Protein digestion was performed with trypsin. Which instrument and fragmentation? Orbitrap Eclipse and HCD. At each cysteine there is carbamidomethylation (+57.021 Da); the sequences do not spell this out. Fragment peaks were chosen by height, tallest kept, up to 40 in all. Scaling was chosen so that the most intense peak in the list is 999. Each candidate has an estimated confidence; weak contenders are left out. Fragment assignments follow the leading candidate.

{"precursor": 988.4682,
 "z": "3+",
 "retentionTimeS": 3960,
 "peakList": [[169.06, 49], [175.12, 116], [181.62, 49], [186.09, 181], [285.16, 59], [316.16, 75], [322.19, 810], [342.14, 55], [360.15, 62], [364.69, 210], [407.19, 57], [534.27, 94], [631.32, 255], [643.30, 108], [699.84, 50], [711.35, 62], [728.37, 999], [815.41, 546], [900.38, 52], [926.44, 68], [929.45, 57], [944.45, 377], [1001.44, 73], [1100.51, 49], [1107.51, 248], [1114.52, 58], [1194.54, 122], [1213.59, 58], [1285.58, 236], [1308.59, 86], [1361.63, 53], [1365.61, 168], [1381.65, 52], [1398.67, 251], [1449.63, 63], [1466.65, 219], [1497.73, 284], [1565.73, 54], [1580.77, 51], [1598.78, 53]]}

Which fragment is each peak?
{"728.37": "y(6)", "322.19": "y(2)", "815.41": "y(7)", "944.45": "y(8)", "1497.73": "b(13)", "631.32": "y(5)", "1398.67": "b(12)", "1107.51": "y(9)", "1285.58": "b(11)", "1466.65": "y(13)", "364.69": "y(6)++", "186.09": "b(2)", "1365.61": "y(12)", "1194.54": "y(10)", "175.12": "y(1)", "643.30": "b(11)++", "534.27": "y(4)", "1308.59": "y(11)", "316.16": "y(5)++", "926.44": "y(8)-H2O", "1449.63": "y(13)-NH3", "360.15": "int TGNS", "711.35": "y(6)-NH3", "285.16": "b(3)", "407.19": "int PPPD", "1565.73": "y(14)", "1598.78": "b(14)", "1381.65": "b(12)-NH3", "1580.77": "b(14)-H2O", "699.84": "b(12)++", "169.06": "b(2)-NH3"}

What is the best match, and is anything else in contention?
* GQVTLYEHNNELVTGNSYESPPPDFR (prob. 99%)

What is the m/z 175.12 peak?
That peak, m/z 175.12, is y(1): the last residue (R), charge 1+.

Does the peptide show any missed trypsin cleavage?
No missed sites.